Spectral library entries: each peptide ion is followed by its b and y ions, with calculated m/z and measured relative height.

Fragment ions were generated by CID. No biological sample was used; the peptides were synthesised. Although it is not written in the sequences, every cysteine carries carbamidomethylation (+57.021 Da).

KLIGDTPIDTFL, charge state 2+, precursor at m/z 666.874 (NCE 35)
> 242.1863:3 = b2
> 279.1703:22 = y2
> 355.2704:9 = b3
> 363.2133:1 = b7++
> 380.2180:6 = y3
> 412.2918:4 = b4
> 419.7553:1 = b8++
> 477.2687:3 = b9++
> 495.2449:16 = y4
> 527.3188:20 = b5
> 527.7926:30 = b10++
> 601.3268:100 = b11++
> 608.3290:1 = y5
> 628.3665:39 = b6
> 705.3818:42 = y6
> 725.4192:1 = b7
> 806.4294:10 = y7
> 838.5033:34 = b8
> 921.4564:1 = y8
> 953.5302:13 = b9
> 978.4778:10 = y9
> 1054.5779:36 = b10
> 1091.5619:6 = y10
> 1201.6464:4 = b11

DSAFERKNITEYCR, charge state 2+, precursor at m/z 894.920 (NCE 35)
> 274.1034:1 = b3
> 335.1496:1 = y2
> 421.1718:1 = b4
> 478.2187:1 = y7++
> 498.2129:8 = y3
> 531.2723:1 = b9++
> 542.2662:1 = y8++
> 550.2144:1 = b5
> 620.3168:10 = y9++
> 627.2555:2 = y4
> 646.3175:3 = b11++
> 706.3155:6 = b6
> 728.3032:5 = y5
> 758.3723:1 = y11++
> 793.8908:5 = y12++
> 807.8645:6 = b13++
> 834.4105:7 = b7
> 837.4069:100 = y13++
> 841.3873:29 = y6
> 948.4534:3 = b8
> 955.4302:10 = y7
> 1061.5375:2 = b9
> 1083.5251:6 = y8
> 1162.5851:1 = b10
> 1239.6262:1 = y9
> 1291.6277:8 = b11
> 1368.6688:1 = y10
> 1454.6910:2 = b12
> 1586.7744:1 = y12
> 1614.7217:2 = b13

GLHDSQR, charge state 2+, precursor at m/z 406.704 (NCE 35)
> 171.1128:1 = b2
> 175.1190:4 = y1
> 212.1030:1 = b4++
> 253.1219:3 = y4++
> 303.1775:1 = y2
> 308.1717:9 = b3
> 319.6483:1 = b6++
> 321.6513:100 = y5++
> 378.1934:51 = y6++
> 390.2096:10 = y3
> 423.1987:4 = b4
> 505.2365:24 = y4
> 510.2307:1 = b5
> 638.2892:1 = b6
> 642.2954:9 = y5
> 755.3795:2 = y6

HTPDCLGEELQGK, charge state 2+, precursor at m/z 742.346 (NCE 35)
> 239.1139:18 = b2
> 332.1928:2 = y3
> 336.1666:1 = b3
> 352.1847:1 = y6++
> 391.1685:1 = b7++
> 437.2375:1 = y8++
> 445.2769:5 = y4
> 451.1936:3 = b4
> 517.2527:1 = y9++
> 520.2111:1 = b9++
> 574.3195:4 = y5
> 576.7531:1 = b10++
> 611.2242:3 = b5
> 623.2926:8 = y11++
> 640.7824:5 = b11++
> 673.8165:24 = y12++
> 703.3621:3 = y6
> 724.3083:29 = b6
> 760.3835:5 = y7
> 781.3298:1 = b7
> 873.4677:2 = y8
> 910.3723:4 = b8
> 1033.4983:13 = y9
> 1039.4149:6 = b9
> 1148.5253:1 = y10
> 1152.4990:4 = b10
> 1245.5780:100 = y11
> 1280.5576:6 = b11
> 1337.5791:3 = b12
> 1346.6256:5 = y12

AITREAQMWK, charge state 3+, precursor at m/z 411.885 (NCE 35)
> 147.1128:1 = y1
> 167.0997:1 = y2++
> 185.1284:6 = b2
> 221.6423:1 = b4++
> 286.1635:1 = b5++
> 286.1761:1 = b3
> 296.6492:1 = y4++
> 321.6821:1 = b6++
> 332.1678:1 = y5++
> 333.1921:1 = y2
> 385.7114:1 = b7++
> 442.2773:1 = b4
> 451.2317:1 = b8++
> 464.2326:3 = y3
> 474.7396:1 = y7++
> 525.2635:100 = y8++
> 544.2713:1 = b9++
> 571.3198:1 = b5
> 581.8055:3 = y9++
> 592.2912:2 = y4
> 642.3569:1 = b6
> 663.3283:1 = y5
> 770.4155:1 = b7
> 792.3709:1 = y6
> 901.4560:1 = b8

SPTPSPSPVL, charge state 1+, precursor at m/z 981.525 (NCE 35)
> 286.1397:1 = b3
> 328.2231:14 = y3
> 383.1925:1 = b4
> 415.2551:3 = y4
> 470.2245:6 = b5
> 512.3079:39 = y5
> 567.2773:1 = b6
> 599.3399:5 = y6
> 654.3093:15 = b7
> 696.3926:100 = y7
> 751.3621:1 = b8
> 797.4404:32 = y8
> 850.4305:40 = b9
> 894.4931:4 = y9

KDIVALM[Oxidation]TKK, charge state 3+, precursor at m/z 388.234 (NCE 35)
> 147.1128:7 = y1
> 188.6314:3 = y3++
> 244.1292:2 = b2
> 262.1490:6 = y4++
> 264.1630:1 = b5++
> 275.2078:2 = y2
> 318.6911:14 = y5++
> 320.7050:1 = b6++
> 354.2097:11 = y6++
> 357.2133:5 = b3
> 376.2554:49 = y3
> 394.2227:1 = b7++
> 403.7439:9 = y7++
> 444.7466:1 = b8++
> 456.2816:7 = b4
> 460.2859:24 = y8++
> 508.7941:9 = b9++
> 517.7994:100 = y9++
> 523.2908:30 = y4
> 527.3188:21 = b5
> 636.3749:6 = y5
> 640.4028:6 = b6
> 707.4120:8 = y6
> 787.4382:1 = b7
> 806.4804:3 = y7
> 888.4859:1 = b8

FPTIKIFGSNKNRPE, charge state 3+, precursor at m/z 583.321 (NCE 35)
> 201.1108:1 = y3++
> 245.1132:7 = y2
> 245.1284:7 = b2
> 258.1323:1 = y4++
> 294.1812:1 = b5++
> 322.1797:2 = y5++
> 346.1761:2 = b3
> 350.7232:1 = b6++
> 379.2012:2 = y6++
> 401.2143:3 = y3
> 422.7172:2 = y7++
> 424.2574:1 = b7++
> 451.2279:4 = y8++
> 452.7682:1 = b8++
> 459.2602:2 = b4
> 496.2842:68 = b9++
> 515.2573:18 = y4
> 524.7621:6 = y9++
> 553.3057:1 = b10++
> 581.3042:1 = y10++
> 587.3552:1 = b5
> 617.3531:3 = b11++
> 643.3522:4 = y5
> 645.3517:35 = y11++
> 674.3746:1 = b12++
> 700.4392:1 = b6
> 701.8937:23 = y12++
> 752.4175:100 = y13++
> 752.4252:100 = b13++
> 757.3951:15 = y6
> 800.9439:33 = y14++
> 800.9515:33 = b14++
> 844.4272:2 = y7
> 847.5076:1 = b7
> 901.4486:4 = y8
> 904.5291:1 = b8
> 991.5612:1 = b9
> 1048.5171:3 = y9
> 1105.6040:1 = b10
> 1161.6011:1 = y10
> 1233.6990:1 = b11
> 1347.7419:1 = b12